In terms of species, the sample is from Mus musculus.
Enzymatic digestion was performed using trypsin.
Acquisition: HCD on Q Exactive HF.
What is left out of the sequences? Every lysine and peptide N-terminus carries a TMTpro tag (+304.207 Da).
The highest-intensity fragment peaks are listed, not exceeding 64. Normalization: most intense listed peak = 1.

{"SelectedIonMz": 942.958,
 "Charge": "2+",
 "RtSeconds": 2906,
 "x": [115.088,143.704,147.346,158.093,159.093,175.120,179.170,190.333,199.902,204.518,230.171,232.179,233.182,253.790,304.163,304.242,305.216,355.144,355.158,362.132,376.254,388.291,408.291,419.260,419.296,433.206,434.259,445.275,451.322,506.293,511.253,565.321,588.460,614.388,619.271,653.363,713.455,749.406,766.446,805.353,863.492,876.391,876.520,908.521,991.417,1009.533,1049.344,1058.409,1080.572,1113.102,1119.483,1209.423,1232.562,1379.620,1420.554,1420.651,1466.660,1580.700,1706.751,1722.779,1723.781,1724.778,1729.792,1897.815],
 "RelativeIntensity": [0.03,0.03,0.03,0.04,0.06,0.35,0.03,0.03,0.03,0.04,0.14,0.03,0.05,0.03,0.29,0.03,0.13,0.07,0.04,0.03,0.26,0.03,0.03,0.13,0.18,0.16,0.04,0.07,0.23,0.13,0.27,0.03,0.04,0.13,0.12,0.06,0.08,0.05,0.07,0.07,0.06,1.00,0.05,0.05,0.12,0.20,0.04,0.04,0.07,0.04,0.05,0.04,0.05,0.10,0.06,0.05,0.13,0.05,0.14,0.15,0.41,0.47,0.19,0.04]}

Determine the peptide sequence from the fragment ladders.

The precursor has m/z 942.958 and charge 2+, which gives a neutral mass of 1883.901 Da.

y series, reading in from the C-terminus, initial value water plus a proton (19.018):
y1 175.120: +156.102 = R
y2 304.163: +129.043 = E
y3 433.206: +129.043 = E
y(n) 619.271: +186.065 = a gap that fits W, or A + D, or E + G (order open)
y(n) 805.353: +186.082 = W
y(n) 876.391: +71.038 = A
y(n) 991.417: +115.026 = D
y(n) 1119.483: +128.066 = Q
y(n) 1232.562: +113.079 = L/I
y(n) 1379.620: +147.058 = F
y(n) 1466.660: +87.040 = S
MH+ exceeds the last y ion by 418.25, corresponding to N with the terminal +304.21

b-ion ladder, read starting at the N-terminus, from a single proton (1.007):
b1 419.260: +418.253 = N with the terminal +304.21
b2 506.293: +87.033 = S
b3 653.363: +147.070 = F
b4 766.446: +113.083 = L/I
b6 1009.533: +243.087 = a gap that fits D + Q, or E + N, or G + W (order open)
b7 1080.572: +71.039 = A

Together the steps give NSFLQDAW[186.065 Da]EER, with each open stretch written as its mass. Read L as L or I.

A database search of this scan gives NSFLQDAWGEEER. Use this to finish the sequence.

- GE: calculated 186.064, observed 186.065
Calculated mass 1883.897 Da; observed 1883.901 Da.

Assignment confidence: 90%
Peak assignments: 175.12 [y(1)], 304.16 [y(2)], 433.21 [y(3)], 619.27 [y(5)], 805.35 [y(6)], 876.39 [y(7)], 991.42 [y(8)], 1119.48 [y(9)], 1232.56 [y(10)], 1379.62 [y(11)], 1466.66 [y(12)], 419.26 [b(1)], 506.29 [b(2)], 653.36 [b(3)], 766.45 [b(4)], 1009.53 [b(6)], 1080.57 [b(7)], 158.09 [y(1)-NH3], 159.09 [imm. W], 305.22 [cleaved tag]